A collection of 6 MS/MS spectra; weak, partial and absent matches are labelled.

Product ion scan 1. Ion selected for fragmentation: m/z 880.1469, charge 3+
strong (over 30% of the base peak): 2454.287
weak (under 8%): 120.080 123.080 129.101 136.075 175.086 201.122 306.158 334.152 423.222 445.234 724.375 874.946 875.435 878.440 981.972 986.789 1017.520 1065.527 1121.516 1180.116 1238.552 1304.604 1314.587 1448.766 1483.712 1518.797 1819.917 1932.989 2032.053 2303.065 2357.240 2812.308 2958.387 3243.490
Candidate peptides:
  LAPPEVVIATEAPPPSLVDRYFTR (confidence 0.90)
Formula: C122H192N30O35
Bond coverage: 8 of 23
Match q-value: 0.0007
Organism: Mus musculus
Assigned peaks:
724.375	y12 2+
1518.797	y13
874.946	y15 2+
1819.917	y16
1932.989	y17
2032.053	y18
2357.240	y21
2454.287	y22
201.122	internal-SL
423.222	internal-PPEV
120.080	imm F
136.075	imm Y

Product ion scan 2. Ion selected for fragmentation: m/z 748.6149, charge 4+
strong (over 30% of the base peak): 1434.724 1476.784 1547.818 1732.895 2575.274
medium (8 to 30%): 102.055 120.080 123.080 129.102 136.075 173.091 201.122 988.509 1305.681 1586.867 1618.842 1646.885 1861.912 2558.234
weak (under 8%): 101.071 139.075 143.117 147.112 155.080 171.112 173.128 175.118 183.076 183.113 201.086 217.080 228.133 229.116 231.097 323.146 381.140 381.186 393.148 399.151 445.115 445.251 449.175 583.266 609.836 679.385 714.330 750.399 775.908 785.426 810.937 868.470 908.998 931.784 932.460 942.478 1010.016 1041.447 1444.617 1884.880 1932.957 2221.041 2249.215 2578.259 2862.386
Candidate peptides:
  EATDPRPYEAENAIESWRTSVETALR (confidence 0.90)
Formula: C128H199N37O46
Bond coverage: 12 of 25
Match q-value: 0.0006
Organism: Mus musculus
Assigned peaks:
175.118	y1
609.836	y10 2+
1305.681	y11
1434.724	y12
1547.818	y13
1618.842	y14
1732.895	y15
1861.912	y16
1932.957	y17
2575.274	y22
2862.386	y25
201.086	b2
1444.617	b13
2558.234	y22-NH3
183.076	b2-H2O
399.151	b4-H2O
1041.447	b9-H2O
102.055	a1
173.091	a2
201.122	internal-VE-CO
217.080	internal-TD
229.116	internal-VE
231.097	internal-ET
136.075	imm Y

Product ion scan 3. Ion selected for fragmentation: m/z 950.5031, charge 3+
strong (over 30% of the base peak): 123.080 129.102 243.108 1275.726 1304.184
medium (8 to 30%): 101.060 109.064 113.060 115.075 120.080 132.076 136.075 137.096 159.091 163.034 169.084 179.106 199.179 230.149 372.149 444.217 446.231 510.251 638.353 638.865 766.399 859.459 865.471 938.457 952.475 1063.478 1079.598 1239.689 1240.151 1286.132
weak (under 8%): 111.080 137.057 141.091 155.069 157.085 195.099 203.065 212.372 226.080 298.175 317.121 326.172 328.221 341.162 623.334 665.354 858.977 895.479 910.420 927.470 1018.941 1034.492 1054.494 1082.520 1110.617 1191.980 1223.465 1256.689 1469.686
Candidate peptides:
  NQEEENLDFITKIPVTIVTGYLGAGK (confidence 0.90)
Formula: C128H205N31O42
Bond coverage: 8 of 25
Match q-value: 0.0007
Organism: Mus musculus
Assigned peaks:
665.354	y7
766.399	y8
865.471	y9
1079.598	y11
1275.726	y13
638.353	y13 2+
1110.617	y21 2+
1239.689	y23 2+
1304.184	y24 2+
243.108	b2
372.149	b3
129.102	y1-H2O
226.080	b2-NH3
927.470	b16-H2O 2+
298.175	internal-PVT
120.080	imm F
136.075	imm Y

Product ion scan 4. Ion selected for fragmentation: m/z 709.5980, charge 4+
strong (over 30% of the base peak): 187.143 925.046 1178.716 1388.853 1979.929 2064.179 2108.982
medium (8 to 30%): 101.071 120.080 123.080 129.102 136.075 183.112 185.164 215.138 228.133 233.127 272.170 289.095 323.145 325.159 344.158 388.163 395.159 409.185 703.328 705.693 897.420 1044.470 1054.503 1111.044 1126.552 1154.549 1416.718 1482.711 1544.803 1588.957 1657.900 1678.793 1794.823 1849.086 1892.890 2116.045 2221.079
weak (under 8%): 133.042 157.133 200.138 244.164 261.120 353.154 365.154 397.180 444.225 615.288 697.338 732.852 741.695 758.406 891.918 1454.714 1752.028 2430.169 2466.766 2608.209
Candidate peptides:
  NLSVSNLFNETDAMALHASM(ox)SPVRSK (confidence 0.40)
  NLSVSNLFNETDAM(ox)ALHASMSPVRSK (confidence 0.20)
  none of these (confidence 0.40)
Assigned peaks (best match):
1054.503	y19 2+
703.328	y19 3+
2221.079	y20
1111.044	y20 2+
2608.209	y24
228.133	b2
129.102	y1-H2O
200.138	a2
120.080	imm F

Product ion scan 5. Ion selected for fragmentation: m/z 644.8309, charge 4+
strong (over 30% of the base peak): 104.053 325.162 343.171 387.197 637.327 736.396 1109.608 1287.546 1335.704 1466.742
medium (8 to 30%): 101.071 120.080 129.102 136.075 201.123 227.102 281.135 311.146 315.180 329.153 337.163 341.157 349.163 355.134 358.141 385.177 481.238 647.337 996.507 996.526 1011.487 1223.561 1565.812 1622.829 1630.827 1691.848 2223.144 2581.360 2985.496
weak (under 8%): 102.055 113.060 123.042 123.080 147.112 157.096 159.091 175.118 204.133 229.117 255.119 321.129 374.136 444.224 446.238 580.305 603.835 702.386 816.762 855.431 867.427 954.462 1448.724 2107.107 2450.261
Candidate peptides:
  THLRDM(ox)IILPEMVGSMVGVYNGK (confidence 0.99)
Formula: C112H186N30O33S3
Bond coverage: 14 of 22
Assigned peaks:
147.112	y1
204.133	y2
481.238	y4
580.305	y5
637.327	y6
736.396	y7
867.427	y8
954.462	y9
1011.487	y10
996.526	b8
1109.608	b9
603.835	b10 2+
1335.704	b11
1466.742	b12
1565.812	b13
1622.829	b14
855.431	b15 2+
129.102	y1-H2O
1448.724	b12-H2O
1691.848	b15-H2O
157.096	internal-VG
227.102	internal-PE
358.141	internal-PEM
102.055	imm E
104.053	imm M
136.075	imm Y

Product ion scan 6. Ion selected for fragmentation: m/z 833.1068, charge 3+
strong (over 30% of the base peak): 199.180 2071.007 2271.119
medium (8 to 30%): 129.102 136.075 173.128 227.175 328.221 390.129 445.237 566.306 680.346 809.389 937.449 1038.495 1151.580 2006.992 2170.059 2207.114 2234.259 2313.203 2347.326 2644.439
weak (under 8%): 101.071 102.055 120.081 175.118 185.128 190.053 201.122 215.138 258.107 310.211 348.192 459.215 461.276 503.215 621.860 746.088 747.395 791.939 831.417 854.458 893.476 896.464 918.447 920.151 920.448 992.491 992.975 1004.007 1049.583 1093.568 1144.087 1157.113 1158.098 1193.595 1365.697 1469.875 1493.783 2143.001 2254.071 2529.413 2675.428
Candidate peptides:
  IITVSM(ox)EDVKTLLTQENPFFR (confidence 0.99)
Formula: C112H181N27O35S
Bond coverage: 13 of 20
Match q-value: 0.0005
Organism: Mus musculus
Assigned peaks:
175.118	y1
566.306	y4
680.346	y5
809.389	y6
937.449	y7
1038.495	y8
1151.580	y9
1365.697	y11
854.458	y14 2+
992.491	y16 2+
2071.007	y17
2170.059	y18
2271.119	y19
227.175	b2
328.221	b3
2207.114	y19-CH4SO
2254.071	y19-NH3
310.211	b3-H2O
199.180	a2
173.128	internal-TV-CO
201.122	internal-TV
215.138	internal-IT
258.107	internal-QE
101.071	imm Q
102.055	imm E
120.081	imm F

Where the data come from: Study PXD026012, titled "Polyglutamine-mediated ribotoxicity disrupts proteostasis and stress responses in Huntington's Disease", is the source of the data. The study's record names Homo sapiens and Mus musculus. The study asks how polyglutamine-expanded huntingtin disrupts translation, leading to ribosome pausing, collisions and eIF5A depletion in Huntington's disease models. Proteomics was done on isolated polysomes, including RNase-digested polysomes, and on detergent-resistant aggregate fractions from HD mouse brain and cultured cells. The peptides come from proteins digested with trypsin. Fragment m/z values are singly charged equivalents where a charge could be assigned, and as recorded otherwise.